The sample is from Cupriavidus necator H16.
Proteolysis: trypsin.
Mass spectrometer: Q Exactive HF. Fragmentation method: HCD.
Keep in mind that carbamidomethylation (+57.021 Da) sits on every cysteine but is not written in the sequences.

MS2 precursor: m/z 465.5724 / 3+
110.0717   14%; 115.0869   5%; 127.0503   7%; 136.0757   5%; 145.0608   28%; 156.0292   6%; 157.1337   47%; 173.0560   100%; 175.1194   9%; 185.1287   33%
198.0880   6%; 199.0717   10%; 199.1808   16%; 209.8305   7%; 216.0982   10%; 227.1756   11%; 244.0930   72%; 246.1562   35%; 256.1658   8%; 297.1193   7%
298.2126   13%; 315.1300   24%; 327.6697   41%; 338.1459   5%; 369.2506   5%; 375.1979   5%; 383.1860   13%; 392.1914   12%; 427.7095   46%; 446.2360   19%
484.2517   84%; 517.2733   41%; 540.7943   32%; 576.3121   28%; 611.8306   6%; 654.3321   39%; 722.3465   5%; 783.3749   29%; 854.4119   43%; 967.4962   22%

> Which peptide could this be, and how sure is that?
DGAAILAEHAAEAR (0.99)

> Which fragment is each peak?
immonium H 110.0717 | a2 145.0608 | internal AI-CO 157.1337 | b2 173.0560 | y1 175.1194 | internal AI 185.1287 | internal IL-CO 199.1808 | a3 216.0982 | internal IL 227.1756 | b3 244.0930 | y2 246.1562 | internal AAI 256.1658 | b4-H2O 297.1193 | internal AIL 298.2126 | b4 315.1300 | y6 2+ 327.6697 | internal AEH 338.1459 | internal AAIL 369.2506 | y3 375.1979 | y7-H2O 2+ 383.1860 | y7 2+ 392.1914 | y8 2+ 427.7095 | y4 446.2360 | y9 2+ 484.2517 | y5 517.2733 | y10 2+ 540.7943 | y11 2+ 576.3121 | y12 2+ 611.8306 | y6 654.3321 | y7 783.3749 | y8 854.4119 | y9 967.4962

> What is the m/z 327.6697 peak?
m/z 327.6697 is labelled y6 2+, which refers to the last 6 residues (HAAEAR), charge 2+.